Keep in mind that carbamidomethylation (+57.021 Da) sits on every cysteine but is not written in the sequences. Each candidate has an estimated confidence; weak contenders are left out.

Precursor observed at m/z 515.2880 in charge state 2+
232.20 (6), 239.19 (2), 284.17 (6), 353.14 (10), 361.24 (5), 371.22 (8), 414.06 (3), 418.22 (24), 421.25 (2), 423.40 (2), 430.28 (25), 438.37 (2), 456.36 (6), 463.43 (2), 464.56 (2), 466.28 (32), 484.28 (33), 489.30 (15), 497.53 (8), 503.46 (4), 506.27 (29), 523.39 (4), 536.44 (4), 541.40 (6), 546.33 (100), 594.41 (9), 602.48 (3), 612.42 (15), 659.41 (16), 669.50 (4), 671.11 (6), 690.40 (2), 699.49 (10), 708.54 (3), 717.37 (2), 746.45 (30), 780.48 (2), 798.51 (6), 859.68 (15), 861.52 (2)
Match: GILSLGAGEGR
Probability: 99%
Modified residues: none; Formula: C43H76N14O15; Calculated mass: 1028.5615 Da; Error: -0.0 ppm; Explained intensity: 87%; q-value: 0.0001; Source protein: Surfactin synthase subunit 1 (srfAA, P27206); Position in protein: 1546-1556; Protein's organism: Bacillus subtilis; Precursor neutral mass: 1028.561 Da; Residues the ladder does not order: G1-I2, G10-R11
Matched peaks: 232.20 (y2); 361.24 (y3); 418.22 (y4); 489.30 (y5); 546.33 (y6); 659.41 (y7); 746.45 (y8); 859.68 (y9); 430.28 (y9++); 284.17 (b3); 371.22 (b4); 484.28 (b5); 541.40 (b6); 612.42 (b7); 669.50 (b8); 798.51 (b9); 353.14 (b4-H2O); 466.28 (b5-H2O); 523.39 (b6-H2O); 594.41 (b7-H2O); 780.48 (b9-H2O); 456.36 (a5); 506.27 (prec-H2O++)

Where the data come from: The biological material was derived from Bacillus subtilis subsp. subtilis str. 168. Protease used: trypsin. Peptide fragmentation: CID. Low-resolution MS/MS; allow 0.5 m/z on fragment masses.